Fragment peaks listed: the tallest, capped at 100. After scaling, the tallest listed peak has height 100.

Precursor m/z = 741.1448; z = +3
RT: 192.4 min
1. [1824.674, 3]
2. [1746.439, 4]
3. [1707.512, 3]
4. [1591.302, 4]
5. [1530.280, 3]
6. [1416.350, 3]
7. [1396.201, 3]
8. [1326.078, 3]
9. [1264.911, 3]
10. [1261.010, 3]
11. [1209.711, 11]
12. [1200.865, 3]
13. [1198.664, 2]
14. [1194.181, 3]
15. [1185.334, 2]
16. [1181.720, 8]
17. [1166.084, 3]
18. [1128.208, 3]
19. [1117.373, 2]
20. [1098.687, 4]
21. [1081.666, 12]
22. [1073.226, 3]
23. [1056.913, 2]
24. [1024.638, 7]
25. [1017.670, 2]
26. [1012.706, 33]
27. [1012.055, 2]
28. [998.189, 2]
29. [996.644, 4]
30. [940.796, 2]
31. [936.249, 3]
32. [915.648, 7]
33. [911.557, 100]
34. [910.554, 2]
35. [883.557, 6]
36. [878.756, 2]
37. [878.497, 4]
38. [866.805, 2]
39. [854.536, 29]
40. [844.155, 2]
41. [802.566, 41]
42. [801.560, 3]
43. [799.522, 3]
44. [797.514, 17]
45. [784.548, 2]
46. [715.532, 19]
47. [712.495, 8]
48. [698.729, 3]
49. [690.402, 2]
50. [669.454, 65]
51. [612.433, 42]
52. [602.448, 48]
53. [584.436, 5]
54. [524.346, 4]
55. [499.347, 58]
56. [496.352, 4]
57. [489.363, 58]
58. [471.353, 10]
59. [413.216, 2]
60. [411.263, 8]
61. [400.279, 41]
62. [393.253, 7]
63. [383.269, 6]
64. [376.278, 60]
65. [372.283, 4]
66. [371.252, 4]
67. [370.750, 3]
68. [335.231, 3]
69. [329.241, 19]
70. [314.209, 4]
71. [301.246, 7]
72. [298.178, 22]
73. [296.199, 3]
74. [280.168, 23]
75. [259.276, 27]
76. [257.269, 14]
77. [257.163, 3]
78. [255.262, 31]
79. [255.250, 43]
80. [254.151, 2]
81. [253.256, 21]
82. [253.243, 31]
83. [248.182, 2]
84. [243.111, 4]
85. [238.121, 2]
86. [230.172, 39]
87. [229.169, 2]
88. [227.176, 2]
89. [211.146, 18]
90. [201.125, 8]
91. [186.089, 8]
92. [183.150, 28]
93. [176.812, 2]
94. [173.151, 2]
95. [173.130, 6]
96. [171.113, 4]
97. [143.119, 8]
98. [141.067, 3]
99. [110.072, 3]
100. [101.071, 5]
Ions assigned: [(376.278, "y1 +K(tmt)"), (489.363, "y2 +L"), (602.448, "y3 +L"), (715.532, "y4 +L"), (802.566, "y5 +S"), (915.648, "y6 +L"), (1012.706, "y7 +P"), (329.241, "b1 +(tmt)-V"), (400.279, "b2 +A"), (499.347, "b3 +V"), (612.433, "b4 +L"), (669.454, "b5 +G"), (797.514, "b7 +AG"), (854.536, "b8 +G"), (911.557, "b9 +G"), (1024.638, "b10 +I"), (1081.666, "b11 +G"), (584.436, "y3-H2O"), (784.548, "y5-H2O"), (301.246, "a1"), (372.283, "a2"), (471.353, "a3"), (883.557, "a9"), (996.644, "a10"), (143.119, "int AV-CO"), (171.113, "int AV"), (173.130, "int LS-CO"), (183.150, "int PL-CO"), (186.089, "int GQ"), (201.125, "int LS"), (211.146, "int PL"), (227.176, "int LL"), (243.111, "int GAGG"), (280.168, "int PLS-H2O"), (296.199, "int LSL-H2O"), (298.178, "int PLS"), (314.209, "int LSL"), (411.263, "int PLSL"), (524.346, "int PLSLL"), (101.071, "immonium Q"), (230.172, "cleaved tag")]
Sequences that fit:
  (tmt)-VAVLGAGGGIGQPLSLLLK(tmt) (confidence 0.99)
Modified residues: a TMT 6/10/11-plex tag on the N-terminus and a TMT 6/10/11-plex tag on K19
Chemical formula: C97[13C]8H183N23[15N]2O26
Mass error: +6.8 ppm
Share of listed intensity explained: 72%
Bonds covered: 17 of 18
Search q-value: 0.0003
From protein: Malate dehydrogenase (MGAL_10B042068, A0A8B6C2Y2)
Residues: 31-49
Neutral mass: 2220.413 Da
Order taken from the database: A6-G7

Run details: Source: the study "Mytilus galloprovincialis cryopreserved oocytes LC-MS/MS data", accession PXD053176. Taxon: Mytilus galloprovincialis. The sample: material: oocytes; multiplexed conditions: seawater control, DMSO 1.5 M, ethylene glycol 1.5 M, each cryoprotectant with flash freezing or monitored slow freezing; fraction: 8. The protease here was trypsin. Instrument used: LTQ Orbitrap Elite.